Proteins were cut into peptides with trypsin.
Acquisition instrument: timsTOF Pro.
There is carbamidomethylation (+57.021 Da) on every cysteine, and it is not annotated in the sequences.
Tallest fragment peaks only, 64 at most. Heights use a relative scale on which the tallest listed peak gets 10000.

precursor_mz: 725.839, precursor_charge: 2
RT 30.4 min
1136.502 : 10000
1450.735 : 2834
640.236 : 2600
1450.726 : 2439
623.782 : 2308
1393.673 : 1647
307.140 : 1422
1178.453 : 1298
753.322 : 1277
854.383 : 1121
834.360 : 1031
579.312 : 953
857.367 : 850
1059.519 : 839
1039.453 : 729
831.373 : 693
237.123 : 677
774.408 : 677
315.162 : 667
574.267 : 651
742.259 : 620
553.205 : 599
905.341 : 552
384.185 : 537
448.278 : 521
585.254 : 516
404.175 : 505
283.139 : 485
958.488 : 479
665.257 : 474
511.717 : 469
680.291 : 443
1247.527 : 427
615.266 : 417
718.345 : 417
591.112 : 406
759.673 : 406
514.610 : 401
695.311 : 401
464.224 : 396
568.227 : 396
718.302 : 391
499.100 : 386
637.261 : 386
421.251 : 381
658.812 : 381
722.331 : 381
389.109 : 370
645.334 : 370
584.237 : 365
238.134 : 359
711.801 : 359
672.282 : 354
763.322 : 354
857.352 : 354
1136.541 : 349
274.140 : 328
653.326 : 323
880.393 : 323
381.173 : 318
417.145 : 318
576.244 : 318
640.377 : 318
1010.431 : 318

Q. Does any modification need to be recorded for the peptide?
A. Negative.

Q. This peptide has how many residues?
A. It contains 13 residues.

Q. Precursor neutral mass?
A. M = (m/z − 1.00728) × 2 = 1449.663 Da.

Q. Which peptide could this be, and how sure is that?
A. SVQPGQTISMDCK
Est. probability: 99%

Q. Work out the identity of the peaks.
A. internal QPG at 283.139, y(2) at 307.140, b(3) at 315.162, internal PGQT at 384.185, y(9)-NH3^2 at 511.717, y(4) at 553.205, y(11)-H2O^2 at 623.782, y(5) at 640.236, y(6) at 753.322, y(7) at 854.383, y(9) at 1039.453, y(10) at 1136.502, y(11)-NH3 at 1247.527

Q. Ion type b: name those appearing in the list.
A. b3.

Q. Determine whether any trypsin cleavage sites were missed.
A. The peptide contains none.